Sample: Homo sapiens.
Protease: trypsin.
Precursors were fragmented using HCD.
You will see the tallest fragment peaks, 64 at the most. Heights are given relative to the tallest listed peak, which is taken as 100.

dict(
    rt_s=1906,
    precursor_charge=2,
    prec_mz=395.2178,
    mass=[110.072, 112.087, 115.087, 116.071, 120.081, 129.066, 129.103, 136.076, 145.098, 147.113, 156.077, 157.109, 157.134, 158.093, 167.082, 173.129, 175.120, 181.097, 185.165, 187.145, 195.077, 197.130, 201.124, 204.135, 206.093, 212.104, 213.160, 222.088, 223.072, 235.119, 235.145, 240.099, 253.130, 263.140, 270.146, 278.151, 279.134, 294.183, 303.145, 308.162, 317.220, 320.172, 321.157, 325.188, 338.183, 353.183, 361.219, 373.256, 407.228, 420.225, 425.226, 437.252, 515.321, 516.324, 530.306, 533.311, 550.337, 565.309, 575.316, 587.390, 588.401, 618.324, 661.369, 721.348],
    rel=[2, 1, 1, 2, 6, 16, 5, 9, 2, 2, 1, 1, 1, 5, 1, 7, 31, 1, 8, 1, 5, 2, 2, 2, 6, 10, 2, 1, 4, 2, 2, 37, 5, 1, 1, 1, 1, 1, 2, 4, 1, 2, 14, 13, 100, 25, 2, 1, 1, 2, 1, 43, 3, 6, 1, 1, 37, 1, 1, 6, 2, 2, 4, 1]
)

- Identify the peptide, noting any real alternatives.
  #1 (-17.03)-QQLVYR: 95%

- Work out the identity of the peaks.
  immonium R-NH3 (112.087), immonium Y (136.076), y1-H2O (157.109), y1-NH3 (158.093), y1 (175.120), int. LV-CO (185.165), a2 (212.104), int. LV (213.160), b2-H2O (222.088), b2-NH3 (223.072), int. VY-CO (235.145), b2 (240.099), int. VY (263.140), y2-H2O (320.172), y2-NH3 (321.157), a3 (325.188), y2 (338.183), b3 (353.183), y3-NH3 (420.225), y3 (437.252), y4-NH3 (533.311), y4 (550.337), y5-NH3 (661.369)

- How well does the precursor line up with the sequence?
  Expected m/z 395.2163; deviation +3.7 ppm.

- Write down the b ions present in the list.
  b2 and b3.

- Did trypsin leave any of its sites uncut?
  There are none.

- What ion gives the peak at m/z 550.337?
  For m/z 550.337, the assignment is y4: the last 4 residues (LVYR), charge 1+.